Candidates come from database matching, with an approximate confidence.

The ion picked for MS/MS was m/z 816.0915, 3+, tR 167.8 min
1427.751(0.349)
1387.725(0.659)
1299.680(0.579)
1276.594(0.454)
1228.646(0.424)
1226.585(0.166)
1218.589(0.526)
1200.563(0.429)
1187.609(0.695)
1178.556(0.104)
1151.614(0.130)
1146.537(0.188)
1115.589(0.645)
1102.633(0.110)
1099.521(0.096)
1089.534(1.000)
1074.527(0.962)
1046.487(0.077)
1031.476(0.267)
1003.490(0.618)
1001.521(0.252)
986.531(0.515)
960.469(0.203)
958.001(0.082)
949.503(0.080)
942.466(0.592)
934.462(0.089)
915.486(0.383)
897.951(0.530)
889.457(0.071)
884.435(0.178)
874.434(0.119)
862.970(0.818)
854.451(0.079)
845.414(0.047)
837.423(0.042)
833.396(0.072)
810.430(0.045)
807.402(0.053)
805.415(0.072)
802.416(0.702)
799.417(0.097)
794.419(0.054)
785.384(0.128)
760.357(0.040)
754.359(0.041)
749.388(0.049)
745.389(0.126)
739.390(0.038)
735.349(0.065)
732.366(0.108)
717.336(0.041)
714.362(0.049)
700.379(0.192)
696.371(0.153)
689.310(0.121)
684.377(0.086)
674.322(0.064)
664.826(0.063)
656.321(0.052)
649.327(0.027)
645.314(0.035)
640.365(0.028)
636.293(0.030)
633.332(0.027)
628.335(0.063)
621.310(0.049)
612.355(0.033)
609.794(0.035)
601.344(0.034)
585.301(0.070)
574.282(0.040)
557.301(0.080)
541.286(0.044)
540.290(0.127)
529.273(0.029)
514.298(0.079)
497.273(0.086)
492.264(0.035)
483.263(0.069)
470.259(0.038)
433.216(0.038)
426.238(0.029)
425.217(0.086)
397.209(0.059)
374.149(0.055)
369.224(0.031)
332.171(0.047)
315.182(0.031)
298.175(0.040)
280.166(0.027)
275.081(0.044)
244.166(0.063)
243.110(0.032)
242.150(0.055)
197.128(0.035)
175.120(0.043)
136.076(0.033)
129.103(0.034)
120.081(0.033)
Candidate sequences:
#1 ITTESW[Trp->Kynurenin]PTVQAIEALGGSGGRPSK | very likely, 90%
Chemical formula: C105H172N30O37
Theoretical neutral mass: 2445.2500 Da
Error: +1.1 ppm
Matched intensity: 38%
Bond coverage: 12 of 23
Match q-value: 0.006
Organism: Toxoplasma gondii
Observed mass: 2445.253 Da
Ion assignments: 601.344 y6, 745.389 y8, 802.416 y9, 915.486 y10, 986.531 y11, 1115.589 y12, 1228.646 y13, 1299.680 y14, 1427.751 y15, 862.970 y18^2, 958.001 y19^2, 1001.521 y20^2, 1218.589 b11, 129.103 y1-H2O, 785.384 y9-NH3, 854.451 y18-NH3^2, 949.503 y19-NH3^2, 197.128 b2-H2O, 298.175 b3-H2O, 1200.563 b11-H2O, 810.430 p-NH3^3, 242.150 int ALG

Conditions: Species in the dataset: Homo sapiens and Toxoplasma gondii RH. Experimental condition: strain: RH AP2XII-1 mAID / AP2XI-2 mAID; material: infected human foreskin fibroblast cells; genotype: AP2XII-1 and AP2XI-2 conditional double knockdown (auxin-inducible degron); treatment: indole-3-acetic acid (AP2 depletion); time: 48 h; medium: DMEM with 10% fetal bovine serum. Protein cleavage by trypsin. The experiment used Q Exactive HF as its mass spectrometer.